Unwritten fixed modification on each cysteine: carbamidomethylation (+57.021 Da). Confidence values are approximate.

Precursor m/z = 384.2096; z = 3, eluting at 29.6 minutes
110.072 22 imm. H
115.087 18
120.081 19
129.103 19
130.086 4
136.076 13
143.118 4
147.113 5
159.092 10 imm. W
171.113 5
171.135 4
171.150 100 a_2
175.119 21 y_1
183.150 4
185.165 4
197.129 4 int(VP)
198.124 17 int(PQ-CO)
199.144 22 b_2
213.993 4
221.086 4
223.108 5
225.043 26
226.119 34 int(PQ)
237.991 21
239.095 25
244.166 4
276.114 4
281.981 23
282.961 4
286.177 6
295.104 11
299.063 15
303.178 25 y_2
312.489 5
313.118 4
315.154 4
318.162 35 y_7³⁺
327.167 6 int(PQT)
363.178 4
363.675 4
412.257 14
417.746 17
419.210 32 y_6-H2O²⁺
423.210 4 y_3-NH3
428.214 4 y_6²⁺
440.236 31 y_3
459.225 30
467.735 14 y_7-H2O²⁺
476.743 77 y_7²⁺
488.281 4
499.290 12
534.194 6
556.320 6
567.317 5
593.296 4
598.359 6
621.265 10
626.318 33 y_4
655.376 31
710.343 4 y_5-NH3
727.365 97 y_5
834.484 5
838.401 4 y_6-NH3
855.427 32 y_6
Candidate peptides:
  VVPQTWHQR (confident, 99%)
Modifications: none
Molecular formula: C52H79N17O13
Error: +2.3 ppm
Protein: Discoidin, CUB and LCCL domain-containing protein 1 (DCBLD1, Q8N8Z6)
Protein positions: 394-402
Species: Homo sapiens
Stretches of unproven order: none

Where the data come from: organism=Homo sapiens. Proteolysis: trypsin. Fragmentation was done with HCD.